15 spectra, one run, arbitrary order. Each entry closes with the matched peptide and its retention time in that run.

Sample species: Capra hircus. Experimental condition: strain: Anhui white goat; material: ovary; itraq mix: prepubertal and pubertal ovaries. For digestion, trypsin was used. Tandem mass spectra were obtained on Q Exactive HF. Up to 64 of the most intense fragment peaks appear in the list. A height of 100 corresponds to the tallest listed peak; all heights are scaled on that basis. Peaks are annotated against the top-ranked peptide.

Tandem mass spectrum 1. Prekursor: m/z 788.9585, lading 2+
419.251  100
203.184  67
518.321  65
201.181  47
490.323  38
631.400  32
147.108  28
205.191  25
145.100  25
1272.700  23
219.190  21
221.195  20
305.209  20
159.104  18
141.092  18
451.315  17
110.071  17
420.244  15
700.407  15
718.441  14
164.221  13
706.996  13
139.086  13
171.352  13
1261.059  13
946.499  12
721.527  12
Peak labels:
m/z 451.315: y1
m/z 946.499: y6
m/z 419.251: b1
m/z 518.321: b2
m/z 631.400: b3
m/z 718.441: b4
m/z 490.323: a2
m/z 305.209: whole tag
Sequences that fit:
#1 [iTRAQ8plex]-NVISSSSFK[iTRAQ8plex] | 0.98
Recorded at 34.8 min

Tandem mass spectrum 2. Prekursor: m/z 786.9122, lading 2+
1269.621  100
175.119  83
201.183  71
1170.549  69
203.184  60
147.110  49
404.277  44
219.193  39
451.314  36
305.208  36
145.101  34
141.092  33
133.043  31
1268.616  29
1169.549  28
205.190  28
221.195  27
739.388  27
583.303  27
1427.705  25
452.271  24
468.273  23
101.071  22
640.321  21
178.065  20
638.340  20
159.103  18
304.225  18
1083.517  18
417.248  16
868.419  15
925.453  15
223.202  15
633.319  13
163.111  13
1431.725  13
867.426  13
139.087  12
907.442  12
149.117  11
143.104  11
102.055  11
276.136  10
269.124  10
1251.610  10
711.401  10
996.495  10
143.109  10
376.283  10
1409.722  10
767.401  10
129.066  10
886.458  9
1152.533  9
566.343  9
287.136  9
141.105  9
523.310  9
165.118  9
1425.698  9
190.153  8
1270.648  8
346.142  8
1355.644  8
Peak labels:
m/z 175.119: y1
m/z 417.248: y3
m/z 633.319: y5
m/z 867.426: y7
m/z 1169.549: y10
m/z 404.277: b1
m/z 287.136: y2-NH3
m/z 1152.533: y10-NH3
m/z 376.283: a1
m/z 101.071: immonium Q
m/z 102.055: immonium E
Sequences that fit:
#1 [iTRAQ8plex]-VSSQSFSEIER | 0.99
Recorded at 35.3 min

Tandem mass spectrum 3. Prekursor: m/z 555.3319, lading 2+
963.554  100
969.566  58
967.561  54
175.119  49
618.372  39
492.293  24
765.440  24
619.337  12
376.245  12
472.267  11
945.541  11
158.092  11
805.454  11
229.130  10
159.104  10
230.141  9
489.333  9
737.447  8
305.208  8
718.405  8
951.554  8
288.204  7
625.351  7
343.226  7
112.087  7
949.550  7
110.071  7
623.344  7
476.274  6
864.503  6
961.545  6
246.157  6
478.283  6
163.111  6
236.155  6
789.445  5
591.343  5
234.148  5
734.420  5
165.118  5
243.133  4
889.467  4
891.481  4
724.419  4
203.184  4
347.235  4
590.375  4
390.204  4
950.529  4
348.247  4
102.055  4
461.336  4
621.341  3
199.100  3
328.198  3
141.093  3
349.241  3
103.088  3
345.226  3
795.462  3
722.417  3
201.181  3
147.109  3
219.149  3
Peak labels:
m/z 175.119: y1
m/z 246.157: y2
m/z 345.226: y3
m/z 492.293: y4
m/z 621.341: y5
m/z 734.420: y6
m/z 376.245: b1
m/z 489.333: b2
m/z 618.372: b3
m/z 765.440: b4
m/z 864.503: b5
m/z 158.092: y1-NH3
m/z 229.130: y2-NH3
m/z 328.198: y3-NH3
m/z 461.336: a2
m/z 590.375: a3
m/z 737.447: a4
m/z 390.204: int LEF
m/z 102.055: immonium E
m/z 112.087: immonium R-NH3
Sequences that fit:
#1 [iTRAQ8plex]-ALEFVAR | 0.99
Recorded at 40.6 min

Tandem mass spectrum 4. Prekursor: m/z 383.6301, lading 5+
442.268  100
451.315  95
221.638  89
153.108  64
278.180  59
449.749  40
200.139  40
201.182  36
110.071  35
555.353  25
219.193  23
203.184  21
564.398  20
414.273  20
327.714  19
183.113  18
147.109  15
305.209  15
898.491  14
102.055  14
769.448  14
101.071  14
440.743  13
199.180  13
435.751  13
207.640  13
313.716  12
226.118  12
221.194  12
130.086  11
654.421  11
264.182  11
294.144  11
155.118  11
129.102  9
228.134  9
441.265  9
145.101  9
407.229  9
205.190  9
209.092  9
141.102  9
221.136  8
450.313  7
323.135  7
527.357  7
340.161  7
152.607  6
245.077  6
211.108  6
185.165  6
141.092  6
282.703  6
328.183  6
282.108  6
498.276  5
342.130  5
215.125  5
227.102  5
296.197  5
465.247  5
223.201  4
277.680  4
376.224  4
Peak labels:
m/z 451.315: y1
m/z 564.398: y2
m/z 282.703: y2(2+)
m/z 442.268: b1
m/z 221.638: b1(2+)
m/z 555.353: b2
m/z 278.180: b2(2+)
m/z 654.421: b3
m/z 327.714: b3(2+)
m/z 769.448: b4
m/z 898.491: b5
m/z 449.749: b5(2+)
m/z 498.276: b6(2+)
m/z 376.224: b4-H2O(2+)
m/z 440.743: b5-H2O(2+)
m/z 414.273: a1
m/z 527.357: a2
m/z 200.139: int NL-CO
m/z 209.092: int EP-H2O
m/z 226.118: int PQ
m/z 227.102: int EP
m/z 228.134: int NL
m/z 245.077: int DE
m/z 328.183: int LVD
m/z 340.161: int PQN
m/z 342.130: int DEP
m/z 101.071: immonium Q
m/z 102.055: immonium E
m/z 110.071: immonium H
m/z 305.209: whole tag
Sequences that fit:
#1 [iTRAQ8plex]-HLVDEPQNLIK[iTRAQ8plex] | 0.99
Recorded at 36.5 min

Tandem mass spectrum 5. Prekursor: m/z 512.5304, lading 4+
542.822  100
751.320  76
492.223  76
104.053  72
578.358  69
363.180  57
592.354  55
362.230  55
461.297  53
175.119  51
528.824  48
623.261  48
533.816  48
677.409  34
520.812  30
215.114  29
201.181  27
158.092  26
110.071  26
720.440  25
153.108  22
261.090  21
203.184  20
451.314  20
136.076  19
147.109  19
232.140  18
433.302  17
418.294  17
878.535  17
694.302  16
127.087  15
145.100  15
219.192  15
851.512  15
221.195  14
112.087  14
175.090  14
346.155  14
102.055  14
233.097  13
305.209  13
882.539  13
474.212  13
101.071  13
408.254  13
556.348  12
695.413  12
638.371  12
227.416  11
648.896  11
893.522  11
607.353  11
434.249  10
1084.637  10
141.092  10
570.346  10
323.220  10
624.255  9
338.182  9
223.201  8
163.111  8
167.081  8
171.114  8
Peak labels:
m/z 175.119: y1
m/z 232.140: y2
m/z 363.180: y3
m/z 492.223: y4
m/z 623.261: y5
m/z 694.302: y6
m/z 751.320: y7
m/z 362.230: b1
m/z 461.297: b2
m/z 408.254: b5(2+)
m/z 1084.637: b8
m/z 542.822: b8(2+)
m/z 592.354: b9(2+)
m/z 648.896: b10(2+)
m/z 677.409: b11(2+)
m/z 158.092: y1-NH3
m/z 215.114: y2-NH3
m/z 346.155: y3-NH3
m/z 474.212: y4-H2O
m/z 533.816: b8-H2O(2+)
m/z 433.302: a2
m/z 233.097: int ME-CO
m/z 261.090: int ME
m/z 102.055: immonium E
m/z 104.053: immonium M
m/z 112.087: immonium R-NH3
m/z 305.209: whole tag
Sequences that fit:
#1 [iTRAQ8plex]-GVPTRPATVLGAMEMGR | 0.99
Recorded at 43.6 min

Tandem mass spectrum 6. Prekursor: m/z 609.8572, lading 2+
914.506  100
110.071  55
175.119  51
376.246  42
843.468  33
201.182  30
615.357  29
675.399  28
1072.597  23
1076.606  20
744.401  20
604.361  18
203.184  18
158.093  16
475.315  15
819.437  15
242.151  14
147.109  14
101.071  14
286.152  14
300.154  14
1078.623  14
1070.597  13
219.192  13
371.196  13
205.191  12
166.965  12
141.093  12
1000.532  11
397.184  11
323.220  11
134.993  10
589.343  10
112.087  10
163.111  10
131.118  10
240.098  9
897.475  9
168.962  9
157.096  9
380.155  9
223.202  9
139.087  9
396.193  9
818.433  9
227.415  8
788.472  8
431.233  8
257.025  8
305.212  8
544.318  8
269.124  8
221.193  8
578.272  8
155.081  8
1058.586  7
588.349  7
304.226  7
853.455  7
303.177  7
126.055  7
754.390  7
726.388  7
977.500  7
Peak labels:
m/z 175.119: y1
m/z 303.177: y2
m/z 431.233: y3
m/z 544.318: y4
m/z 615.357: y5
m/z 744.401: y6
m/z 843.468: y7
m/z 376.246: b1
m/z 475.315: b2
m/z 604.361: b3
m/z 675.399: b4
m/z 788.472: b5
m/z 158.093: y1-NH3
m/z 286.152: y2-NH3
m/z 726.388: y6-H2O
m/z 300.154: int VEA
m/z 101.071: immonium Q
m/z 112.087: immonium R-NH3
m/z 305.212: whole tag
Sequences that fit:
#1 [iTRAQ8plex]-AVEALQQR | 0.99
Recorded at 30.8 min

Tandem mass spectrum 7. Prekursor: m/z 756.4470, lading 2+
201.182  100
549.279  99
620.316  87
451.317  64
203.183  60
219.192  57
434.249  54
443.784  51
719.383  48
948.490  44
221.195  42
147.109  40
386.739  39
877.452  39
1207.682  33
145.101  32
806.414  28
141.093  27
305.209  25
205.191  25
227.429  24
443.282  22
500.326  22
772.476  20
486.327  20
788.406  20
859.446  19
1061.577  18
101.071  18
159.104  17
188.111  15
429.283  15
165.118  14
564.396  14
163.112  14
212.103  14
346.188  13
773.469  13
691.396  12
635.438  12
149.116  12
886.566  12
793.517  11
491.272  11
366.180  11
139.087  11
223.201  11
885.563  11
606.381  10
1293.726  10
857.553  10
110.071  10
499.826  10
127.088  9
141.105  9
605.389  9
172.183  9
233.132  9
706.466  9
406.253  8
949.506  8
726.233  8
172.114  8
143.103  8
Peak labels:
m/z 451.317: y1
m/z 564.396: y2
m/z 635.438: y3
m/z 706.466: y4
m/z 793.517: y5
m/z 434.249: b1
m/z 549.279: b2
m/z 620.316: b3
m/z 719.383: b4
m/z 806.414: b5
m/z 877.452: b6
m/z 948.490: b7
m/z 1061.577: b8
m/z 788.406: b5-H2O
m/z 859.446: b6-H2O
m/z 406.253: a1
m/z 305.209: whole tag
Sequences that fit:
#1 [iTRAQ8plex]-EDAVSAALK[iTRAQ8plex] | 0.99
Recorded at 35.7 min

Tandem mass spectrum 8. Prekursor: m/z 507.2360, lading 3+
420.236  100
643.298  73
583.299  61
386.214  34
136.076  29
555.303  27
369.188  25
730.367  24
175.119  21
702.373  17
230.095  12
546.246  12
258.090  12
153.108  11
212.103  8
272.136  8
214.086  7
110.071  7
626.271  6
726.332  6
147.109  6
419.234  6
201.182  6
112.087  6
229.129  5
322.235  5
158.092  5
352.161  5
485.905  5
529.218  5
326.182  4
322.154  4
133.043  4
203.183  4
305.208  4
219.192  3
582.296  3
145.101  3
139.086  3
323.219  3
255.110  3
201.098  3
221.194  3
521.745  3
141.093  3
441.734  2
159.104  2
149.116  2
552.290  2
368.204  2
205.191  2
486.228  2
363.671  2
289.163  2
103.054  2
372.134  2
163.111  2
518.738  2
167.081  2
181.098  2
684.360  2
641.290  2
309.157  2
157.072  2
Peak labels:
m/z 175.119: y1
m/z 289.163: y2
m/z 386.214: y3
m/z 546.246: y4
m/z 643.298: y5
m/z 322.154: y5(2+)
m/z 420.236: b1
m/z 583.299: b2
m/z 730.367: b3
m/z 158.092: y1-NH3
m/z 272.136: y2-NH3
m/z 368.204: y3-H2O
m/z 369.188: y3-NH3
m/z 529.218: y4-NH3
m/z 626.271: y5-NH3
m/z 726.332: y6-CH4SO
m/z 555.303: a2
m/z 702.373: a3
m/z 485.905: precursor-CH4SO(3+)
m/z 212.103: int PN
m/z 230.095: int PC[Carbamidomethyl]-CO
m/z 258.090: int PC[Carbamidomethyl]
m/z 372.134: int C[Carbamidomethyl]PN
m/z 112.087: immonium R-NH3
m/z 133.043: immonium C(cam)
m/z 136.076: immonium Y
Sequences that fit:
#1 [iTRAQ8plex]-DYFM[Oxidation]PC[Carbamidomethyl]PNR | 0.99
Recorded at 32.8 min

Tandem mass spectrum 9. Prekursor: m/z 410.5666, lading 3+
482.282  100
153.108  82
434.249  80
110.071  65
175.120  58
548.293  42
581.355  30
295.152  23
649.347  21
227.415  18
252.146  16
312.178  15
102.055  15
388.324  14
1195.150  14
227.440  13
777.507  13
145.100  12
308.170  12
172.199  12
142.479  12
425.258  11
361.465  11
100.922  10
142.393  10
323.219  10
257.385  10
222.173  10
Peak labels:
m/z 175.120: y1
m/z 312.178: y2
m/z 425.258: y3
m/z 482.282: y4
m/z 581.355: y5
m/z 434.249: b1
m/z 548.293: b2
m/z 649.347: b3
m/z 295.152: y2-NH3
m/z 308.170: int GLH
m/z 102.055: immonium E
m/z 110.071: immonium H
Sequences that fit:
#1 [iTRAQ8plex]-ENTVGLHR | 0.99
Recorded at 19.9 min

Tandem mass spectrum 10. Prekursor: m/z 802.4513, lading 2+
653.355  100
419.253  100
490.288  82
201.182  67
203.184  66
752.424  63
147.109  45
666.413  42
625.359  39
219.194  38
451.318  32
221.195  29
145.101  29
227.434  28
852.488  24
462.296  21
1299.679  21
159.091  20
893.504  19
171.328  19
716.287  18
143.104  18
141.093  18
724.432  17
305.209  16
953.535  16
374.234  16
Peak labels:
m/z 451.318: y1
m/z 666.413: y3
m/z 852.488: y4
m/z 419.253: b1
m/z 490.288: b2
m/z 653.355: b3
m/z 752.424: b4
m/z 462.296: a2
m/z 625.359: a3
m/z 724.432: a4
m/z 159.091: immonium W
Sequences that fit:
#1 [iTRAQ8plex]-NAYVWSQK[iTRAQ8plex] | 0.99
Recorded at 34.0 min

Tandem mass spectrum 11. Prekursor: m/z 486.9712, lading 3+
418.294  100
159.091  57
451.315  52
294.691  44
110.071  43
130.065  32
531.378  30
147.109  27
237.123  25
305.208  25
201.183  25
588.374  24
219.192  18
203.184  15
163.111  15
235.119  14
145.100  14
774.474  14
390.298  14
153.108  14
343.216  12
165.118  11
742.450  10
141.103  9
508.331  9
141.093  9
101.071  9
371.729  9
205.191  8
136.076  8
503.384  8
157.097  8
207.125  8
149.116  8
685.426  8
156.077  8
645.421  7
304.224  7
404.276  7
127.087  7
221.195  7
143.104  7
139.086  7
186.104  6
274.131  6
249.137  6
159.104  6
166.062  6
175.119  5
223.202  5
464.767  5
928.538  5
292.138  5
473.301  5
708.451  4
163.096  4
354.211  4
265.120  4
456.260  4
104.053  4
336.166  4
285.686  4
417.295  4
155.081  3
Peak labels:
m/z 451.315: y1
m/z 588.374: y2
m/z 294.691: y2(2+)
m/z 685.426: y3
m/z 343.216: y3(2+)
m/z 742.450: y4
m/z 371.729: y4(2+)
m/z 464.767: y5(2+)
m/z 418.294: b1
m/z 531.378: b2
m/z 774.474: b4
m/z 390.298: a1
m/z 503.384: a2
m/z 127.087: int GP-CO
m/z 155.081: int GP
m/z 207.125: int PH-CO
m/z 235.119: int PH
m/z 292.138: int GPH
m/z 110.071: immonium H
m/z 159.091: immonium W
Sequences that fit:
#1 [iTRAQ8plex]-LIWGPHK[iTRAQ8plex] | 0.99
Recorded at 37.7 min

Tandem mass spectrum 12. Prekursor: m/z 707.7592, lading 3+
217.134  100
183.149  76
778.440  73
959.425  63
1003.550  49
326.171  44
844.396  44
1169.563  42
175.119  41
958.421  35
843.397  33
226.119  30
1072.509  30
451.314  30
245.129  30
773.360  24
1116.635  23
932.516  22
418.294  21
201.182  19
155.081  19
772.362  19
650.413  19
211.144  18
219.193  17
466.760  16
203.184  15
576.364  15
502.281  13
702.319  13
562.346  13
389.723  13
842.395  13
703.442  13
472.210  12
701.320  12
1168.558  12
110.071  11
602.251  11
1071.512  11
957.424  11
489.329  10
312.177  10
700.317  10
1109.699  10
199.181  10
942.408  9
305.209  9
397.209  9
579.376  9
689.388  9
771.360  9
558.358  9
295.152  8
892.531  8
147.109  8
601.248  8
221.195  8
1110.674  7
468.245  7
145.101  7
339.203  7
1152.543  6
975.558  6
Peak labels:
m/z 451.314: y1
m/z 579.376: y2
m/z 650.413: y3
m/z 892.531: y5
m/z 418.294: b1
m/z 489.329: b2
m/z 576.364: b3
m/z 778.440: b5
m/z 932.516: b7
m/z 1003.550: b8
m/z 1116.635: b9
m/z 562.346: y2-NH3
m/z 558.358: b3-H2O
m/z 689.388: b4-H2O
m/z 975.558: a8
m/z 226.119: int APG
m/z 339.203: int PGAL
m/z 305.209: whole tag
Sequences that fit:
#1 [iTRAQ8plex]-IASMAPGALLLEAQK[iTRAQ8plex] | 0.99
Recorded at 56.1 min

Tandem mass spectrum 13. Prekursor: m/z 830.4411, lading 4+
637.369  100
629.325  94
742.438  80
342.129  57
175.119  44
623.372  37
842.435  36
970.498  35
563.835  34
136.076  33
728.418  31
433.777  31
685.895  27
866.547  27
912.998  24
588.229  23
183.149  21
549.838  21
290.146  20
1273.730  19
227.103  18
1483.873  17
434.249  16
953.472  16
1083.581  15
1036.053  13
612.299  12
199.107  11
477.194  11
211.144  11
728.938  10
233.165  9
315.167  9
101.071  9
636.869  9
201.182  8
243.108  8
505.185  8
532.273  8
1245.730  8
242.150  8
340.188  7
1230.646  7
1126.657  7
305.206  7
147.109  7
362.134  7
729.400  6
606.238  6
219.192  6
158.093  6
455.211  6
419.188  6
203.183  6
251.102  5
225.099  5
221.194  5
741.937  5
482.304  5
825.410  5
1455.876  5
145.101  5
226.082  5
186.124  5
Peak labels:
m/z 175.119: y1
m/z 290.146: y2
m/z 419.188: y3
m/z 532.273: y4
m/z 629.325: y5
m/z 315.167: y5(2+)
m/z 842.435: y7
m/z 970.498: y8
m/z 1083.581: y9
m/z 1230.646: y10
m/z 434.249: b1
m/z 866.547: b2
m/z 433.777: b2(2+)
m/z 482.304: b3(2+)
m/z 1126.657: b4
m/z 563.835: b4(2+)
m/z 1273.730: b5
m/z 637.369: b5(2+)
m/z 685.895: b6(2+)
m/z 1483.873: b7
m/z 742.438: b7(2+)
m/z 912.998: b10(2+)
m/z 158.093: y1-NH3
m/z 612.299: y5-NH3
m/z 825.410: y7-NH3
m/z 953.472: y8-NH3
m/z 1036.053: b12-H2O(2+)
m/z 1455.876: a7
m/z 183.149: int PI-CO
m/z 199.107: int PE-CO
m/z 211.144: int PI
m/z 227.103: int PE
m/z 242.150: int IQ
m/z 243.108: int QN
m/z 340.188: int IPE
m/z 342.129: int PED
m/z 455.211: int IPED
m/z 606.238: int PEDYT
m/z 101.071: immonium Q
m/z 136.076: immonium Y
Sequences that fit:
#1 [iTRAQ8plex]-EK[iTRAQ8plex]PYFPIPEDYTFIQNVPLEDR | 0.99
Recorded at 55.9 min

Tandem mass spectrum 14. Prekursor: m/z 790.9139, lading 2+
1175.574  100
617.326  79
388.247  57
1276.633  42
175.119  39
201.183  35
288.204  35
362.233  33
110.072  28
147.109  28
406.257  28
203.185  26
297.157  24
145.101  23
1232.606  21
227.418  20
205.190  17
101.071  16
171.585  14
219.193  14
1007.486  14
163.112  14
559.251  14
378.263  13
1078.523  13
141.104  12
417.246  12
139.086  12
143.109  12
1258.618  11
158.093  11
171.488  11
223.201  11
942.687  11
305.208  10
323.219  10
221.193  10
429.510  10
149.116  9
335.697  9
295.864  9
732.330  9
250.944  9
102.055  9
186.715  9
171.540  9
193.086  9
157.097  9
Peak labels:
m/z 175.119: y1
m/z 288.204: y2
m/z 417.246: y3
m/z 617.326: y5
m/z 1007.486: y8
m/z 1078.523: y9
m/z 1175.574: y10
m/z 406.257: b1
m/z 158.093: y1-NH3
m/z 378.263: a1
m/z 297.157: int PAQ
m/z 559.251: int PAQFD
m/z 101.071: immonium Q
m/z 102.055: immonium E
Sequences that fit:
#1 [iTRAQ8plex]-TPAQFDAEELR | 0.99
Recorded at 37.1 min

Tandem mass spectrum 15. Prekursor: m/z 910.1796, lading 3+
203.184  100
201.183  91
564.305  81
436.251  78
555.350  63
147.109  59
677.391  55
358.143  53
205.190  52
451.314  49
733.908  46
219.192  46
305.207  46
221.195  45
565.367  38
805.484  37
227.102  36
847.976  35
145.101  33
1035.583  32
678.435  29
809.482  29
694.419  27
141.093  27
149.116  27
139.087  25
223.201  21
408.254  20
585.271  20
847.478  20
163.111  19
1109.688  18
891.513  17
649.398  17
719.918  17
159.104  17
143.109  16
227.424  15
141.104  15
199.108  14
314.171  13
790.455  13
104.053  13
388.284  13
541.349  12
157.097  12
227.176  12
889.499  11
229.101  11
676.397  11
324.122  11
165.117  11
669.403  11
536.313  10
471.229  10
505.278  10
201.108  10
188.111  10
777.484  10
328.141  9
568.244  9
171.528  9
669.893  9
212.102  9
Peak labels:
m/z 451.314: y1
m/z 565.367: y2
m/z 678.435: y3
m/z 809.482: y4
m/z 1035.583: y6
m/z 436.251: b1
m/z 564.305: b2
m/z 677.391: b3
m/z 1109.688: b4
m/z 555.350: b4(2+)
m/z 669.403: b6(2+)
m/z 733.908: b7(2+)
m/z 790.455: b8(2+)
m/z 847.478: b9(2+)
m/z 408.254: a1
m/z 536.313: a2
m/z 649.398: a3
m/z 358.143: int PME
m/z 104.053: immonium M
m/z 847.976: b9(2+) M+1
Sequences that fit:
#1 [iTRAQ8plex]-MQLK[iTRAQ8plex]PMEINPEMLNK[iTRAQ8plex] | 0.99
Recorded at 47.0 min